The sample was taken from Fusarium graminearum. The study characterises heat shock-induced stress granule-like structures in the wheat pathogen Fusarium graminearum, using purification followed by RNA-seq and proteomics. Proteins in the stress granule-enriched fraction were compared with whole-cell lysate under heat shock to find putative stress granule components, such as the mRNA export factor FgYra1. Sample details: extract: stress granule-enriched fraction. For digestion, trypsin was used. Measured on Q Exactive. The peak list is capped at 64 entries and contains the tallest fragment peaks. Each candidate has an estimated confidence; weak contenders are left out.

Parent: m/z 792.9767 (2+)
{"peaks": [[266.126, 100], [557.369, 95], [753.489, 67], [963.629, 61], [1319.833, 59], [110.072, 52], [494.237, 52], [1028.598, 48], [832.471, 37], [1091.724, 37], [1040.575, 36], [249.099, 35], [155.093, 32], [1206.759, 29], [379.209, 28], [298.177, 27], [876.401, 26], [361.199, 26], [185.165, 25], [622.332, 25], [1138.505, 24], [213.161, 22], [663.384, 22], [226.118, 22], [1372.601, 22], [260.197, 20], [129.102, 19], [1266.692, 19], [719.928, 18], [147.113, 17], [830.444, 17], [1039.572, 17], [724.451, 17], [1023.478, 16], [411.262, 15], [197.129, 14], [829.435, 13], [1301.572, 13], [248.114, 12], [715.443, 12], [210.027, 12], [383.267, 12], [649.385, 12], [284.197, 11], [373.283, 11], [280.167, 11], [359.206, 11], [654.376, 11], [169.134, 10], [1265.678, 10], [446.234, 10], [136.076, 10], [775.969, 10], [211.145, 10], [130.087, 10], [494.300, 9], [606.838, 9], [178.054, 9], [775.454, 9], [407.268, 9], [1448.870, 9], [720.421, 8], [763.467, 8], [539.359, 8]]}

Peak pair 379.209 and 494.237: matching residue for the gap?
The gap amounts to 115.028; the matching residue is aspartate (D) at residue mass 115.027.

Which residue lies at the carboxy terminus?
Lysine [K].

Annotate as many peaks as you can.
110.07	H immonium
129.10	y1-H2O
130.09	y1-NH3
147.11	y1
169.13	PV-CO internal
197.13	PV internal
211.15	PI internal
248.11	b2-H2O
249.10	b2-NH3
260.20	y2
266.13	b2
280.17	PSL-H2O internal
298.18	PSL internal
361.20	b3-H2O
373.28	y3
379.21	b3
407.27	PIPV internal
411.26	PSLI internal
494.24	b4
494.30	PVPSL internal
539.36	y5-H2O
557.37	y5
606.84	b11++
622.33	b5
654.38	b12-H2O++
663.38	b12++
715.44	y13-H2O++
719.93	b13++
724.45	y13++
753.49	y7
832.47	b7
963.63	y9
1028.60	b9
1091.72	y10
1206.76	y11
1319.83	y12

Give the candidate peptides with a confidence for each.
#1 HQIDKPIPVPSLIK 99%

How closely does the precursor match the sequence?
-0.7 ppm, based on a calculated m/z of 792.9772.

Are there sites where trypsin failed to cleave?
No.

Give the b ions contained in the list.
b2, b3, b4, b5, b7, b9, b11, b12 and b13.